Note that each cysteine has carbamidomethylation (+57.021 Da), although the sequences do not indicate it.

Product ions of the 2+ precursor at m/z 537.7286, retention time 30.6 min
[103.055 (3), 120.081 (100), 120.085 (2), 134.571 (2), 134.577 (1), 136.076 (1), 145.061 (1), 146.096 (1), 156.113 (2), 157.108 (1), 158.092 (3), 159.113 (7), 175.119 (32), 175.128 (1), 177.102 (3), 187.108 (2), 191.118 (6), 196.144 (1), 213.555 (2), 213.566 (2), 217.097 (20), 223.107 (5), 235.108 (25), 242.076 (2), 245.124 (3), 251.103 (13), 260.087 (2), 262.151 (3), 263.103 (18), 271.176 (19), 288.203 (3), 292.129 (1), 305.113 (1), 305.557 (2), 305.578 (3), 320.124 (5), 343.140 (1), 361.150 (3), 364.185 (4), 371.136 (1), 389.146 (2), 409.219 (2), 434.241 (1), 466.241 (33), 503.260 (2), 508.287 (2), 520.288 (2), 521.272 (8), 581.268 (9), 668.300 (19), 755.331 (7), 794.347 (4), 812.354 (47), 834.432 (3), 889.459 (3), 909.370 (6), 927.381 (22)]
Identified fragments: 175.119 = y1 +R, 262.151 = y2 +S, 409.219 = y3 +F, 466.241 = y4 +G, 581.268 = y5 +D, 668.300 = y6 +S, 755.331 = y7 +S, 812.354 = y8 +G, 927.381 = y9 +D, 263.103 = b2 +FD, 320.124 = b3 +G, 157.108 = y1-H2O, 158.092 = y1-NH3, 245.124 = y2-NH3, 794.347 = y8-H2O, 909.370 = y9-H2O, 389.146 = b4-H2O, 235.108 = a2, 292.129 = a3, 145.061 = GS internal, 242.076 = DGS-H2O internal, 260.087 = DGS internal, 120.081 = imm. F
Top hit: FDGSSDGFSR
Match confidence: high
Elemental formula: C45H63N13O18; Organism: Mus musculus; Neutral mass: 1073.443 Da; Peptide ends: one end was not made by the enzyme

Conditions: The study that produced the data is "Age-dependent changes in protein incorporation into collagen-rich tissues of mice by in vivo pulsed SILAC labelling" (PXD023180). Species of origin: Mus musculus. Recorded for this sample: treatment: pulsed SILAC heavy lysine diet. The enzyme used for digestion was trypsin. Fragmentation method: HCD.